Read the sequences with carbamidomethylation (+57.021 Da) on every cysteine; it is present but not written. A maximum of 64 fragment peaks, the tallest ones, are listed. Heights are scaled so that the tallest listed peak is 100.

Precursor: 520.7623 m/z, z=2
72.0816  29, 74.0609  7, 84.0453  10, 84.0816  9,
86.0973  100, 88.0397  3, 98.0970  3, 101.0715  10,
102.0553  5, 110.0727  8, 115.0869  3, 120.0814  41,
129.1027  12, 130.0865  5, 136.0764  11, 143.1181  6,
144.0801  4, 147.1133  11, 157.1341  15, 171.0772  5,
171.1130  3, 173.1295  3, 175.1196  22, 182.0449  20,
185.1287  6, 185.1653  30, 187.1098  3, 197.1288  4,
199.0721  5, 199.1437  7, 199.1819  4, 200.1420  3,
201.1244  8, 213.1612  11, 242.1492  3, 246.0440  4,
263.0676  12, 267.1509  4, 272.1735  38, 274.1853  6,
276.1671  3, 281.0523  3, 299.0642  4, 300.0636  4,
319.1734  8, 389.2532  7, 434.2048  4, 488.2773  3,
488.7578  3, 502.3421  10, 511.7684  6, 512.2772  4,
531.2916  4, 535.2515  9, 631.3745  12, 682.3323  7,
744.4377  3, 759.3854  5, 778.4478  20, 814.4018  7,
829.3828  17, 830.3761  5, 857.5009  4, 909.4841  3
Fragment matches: 86.10 = immonium L/I, 120.08 = immonium F, 175.12 = y1, 778.45 = y6, 631.37 = y5, 263.07 = b2, 84.05 = immonium E-H2O, 502.34 = y4, 389.25 = y3, 74.06 = immonium T, 102.06 = immonium E, 199.07 = b2-CH4SO, 88.04 = a1, 276.17 = y2, 488.76 = p-CH4SO 2+
Suggested sequence: DM[+15.9949]FEILTR [very strong]
Modifications: oxidation on M2; Calculated monoisotopic mass: 1039.5008 Da; Mass error: +8.8 ppm; Matched intensity: 40%; Backbone bonds with an ion: 6 of 7; From protein: Myotubularin (MTM1, Q13496); Residues: 132-139

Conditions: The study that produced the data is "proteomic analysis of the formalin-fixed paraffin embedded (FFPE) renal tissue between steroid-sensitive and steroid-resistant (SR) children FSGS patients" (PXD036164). Organism of origin: Homo sapiens. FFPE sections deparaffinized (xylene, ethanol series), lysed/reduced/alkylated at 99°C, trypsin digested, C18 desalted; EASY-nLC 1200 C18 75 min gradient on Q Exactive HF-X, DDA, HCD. Conditions of this sample: material: kidney biopsy, formalin-fixed paraffin-embedded; clinical group: focal segmental glomerulosclerosis (children). Proteolysis was carried out with trypsin. Ion dissociation was performed by HCD.